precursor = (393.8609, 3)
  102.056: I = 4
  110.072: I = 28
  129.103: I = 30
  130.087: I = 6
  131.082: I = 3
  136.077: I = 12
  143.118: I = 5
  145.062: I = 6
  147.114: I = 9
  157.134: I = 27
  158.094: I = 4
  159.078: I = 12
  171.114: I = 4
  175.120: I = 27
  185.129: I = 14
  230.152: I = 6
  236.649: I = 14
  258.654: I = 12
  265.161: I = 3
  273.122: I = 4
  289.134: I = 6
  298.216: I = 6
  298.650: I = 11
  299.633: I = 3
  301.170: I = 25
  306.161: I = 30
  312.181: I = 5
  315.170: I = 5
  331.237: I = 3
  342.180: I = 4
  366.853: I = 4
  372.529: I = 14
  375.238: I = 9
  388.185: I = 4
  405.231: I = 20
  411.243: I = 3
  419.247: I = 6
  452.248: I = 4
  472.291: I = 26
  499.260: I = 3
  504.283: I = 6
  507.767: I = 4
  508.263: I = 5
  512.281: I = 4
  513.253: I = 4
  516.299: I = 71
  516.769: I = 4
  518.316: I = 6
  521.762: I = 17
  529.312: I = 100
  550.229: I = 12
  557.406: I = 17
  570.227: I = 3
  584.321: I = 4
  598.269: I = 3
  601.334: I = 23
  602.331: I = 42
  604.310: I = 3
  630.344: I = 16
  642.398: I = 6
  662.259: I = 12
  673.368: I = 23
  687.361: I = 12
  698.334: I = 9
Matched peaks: y1 +R at 175.120; y2 +M at 306.161; y3 +V at 405.231; y4 +L at 518.316; y7++ +RDN at 452.248; y8++ +E at 516.769; b5 at 662.259; y1-NH3 at 158.094; y2-NH3 at 289.134; y8-H2O++ at 507.767; prec-CH4SO+++ at 372.529; prec-NH3+++ at 388.185; immonium E at 102.056; y8-H2O++ 13C at 508.263
Plausible peptides:
1) M(ox)ERDNLVMR	fairly high
Mods: oxidation on M1; Elemental formula: C46H82N16O16S2; Calculated mass: 1178.5536 Da; Mass error: +6.1 ppm; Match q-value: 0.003; Species: Acididesulfobacillus acetoxydans; Order not shown by the fragments: R3-N5
Apparently also in the isolation window: TGNPIMR, 2+, precursor 394.71. Ions: b2 at 159.078; b3 at 273.122; y3 at 419.247; y4 at 516.299; y5 at 630.344; y6 at 687.361

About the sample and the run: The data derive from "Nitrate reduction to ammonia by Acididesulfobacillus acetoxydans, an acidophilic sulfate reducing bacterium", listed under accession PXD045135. The biological source of the sample is Acididesulfobacillus acetoxydans. Conditions of this sample: strain: DSM 29876; material: cells; medium: anoxic basal medium with glycerol and yeast extract; time: mid-exponential phase; treatment: nitrate as electron acceptor (20 mM nitrate). Proteolysis: trypsin. Fragmentation was carried out by HCD, with Orbitrap Exploris 480 as the instrument.